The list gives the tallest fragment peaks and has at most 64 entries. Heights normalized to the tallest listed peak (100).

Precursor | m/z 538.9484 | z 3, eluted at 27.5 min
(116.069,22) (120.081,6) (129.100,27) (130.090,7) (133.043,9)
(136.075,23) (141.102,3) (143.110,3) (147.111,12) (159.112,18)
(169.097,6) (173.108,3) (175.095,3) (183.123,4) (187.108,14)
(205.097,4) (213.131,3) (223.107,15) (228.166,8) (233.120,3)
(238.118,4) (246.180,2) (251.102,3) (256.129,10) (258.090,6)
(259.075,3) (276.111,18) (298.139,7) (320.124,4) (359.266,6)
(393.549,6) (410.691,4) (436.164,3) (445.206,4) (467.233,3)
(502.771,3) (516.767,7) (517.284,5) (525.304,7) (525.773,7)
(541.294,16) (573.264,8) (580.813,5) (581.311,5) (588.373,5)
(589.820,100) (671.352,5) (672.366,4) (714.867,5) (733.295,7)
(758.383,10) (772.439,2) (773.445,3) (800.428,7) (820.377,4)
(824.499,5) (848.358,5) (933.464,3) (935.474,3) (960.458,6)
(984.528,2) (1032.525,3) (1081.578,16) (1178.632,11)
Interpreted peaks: 589.820 is y10^2+ | 136.075 is imm Y | 159.112 is a2 | 541.294 is y9^2+ | 1081.578 is y9 | 223.107 is SY-28 internal | 187.108 is b2 | 147.111 is y1 | 1178.632 is y10 | 256.129 is b3-18 | 758.383 is y13^2+ | 133.043 is imm C(cam) | 169.097 is b2-18 | 258.090 is PC[Carbamidomethyl] internal | 359.266 is y3 | 824.499 is y7 | 581.311 is y10-17^2+ | 714.867 is y12^2+ | 671.352 is y11^2+ | 580.813 is y10-18^2+ | 445.206 is SYPP internal | 251.102 is SY internal | 984.528 is y8 | 246.180 is y2
Possible identities: {"VSSYPPC[Carbamidomethyl]PRPDLVK": "very high"}
Modifications: carbamidomethylation on C7 | Chemical formula: C72H115N19O21S | Monoisotopic mass: 1613.8236 Da | Precursor error: -0.1 ppm | Share of listed intensity explained: 57% | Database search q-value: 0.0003 | Measured neutral mass: 1613.823 Da | Residues whose order the peaks leave open: P8-D11
Further peaks fit a co-eluting peptide: KVPAEFQC[Carbamidomethyl]P/2 at m/z 538.27, with 116.069 is y1 | 525.304 is b5 | 672.366 is b6 | 800.428 is b7 | 848.358 is y7 | 960.458 is b8

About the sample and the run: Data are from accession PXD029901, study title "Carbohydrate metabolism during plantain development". Origin (species): Musa AAB Group. Sample conditions: material: fruit pulp; extract: phenol extraction, ammonium acetate precipitation, tryptic digest. Digestion was done with trypsin. The measurements were made on Q Exactive.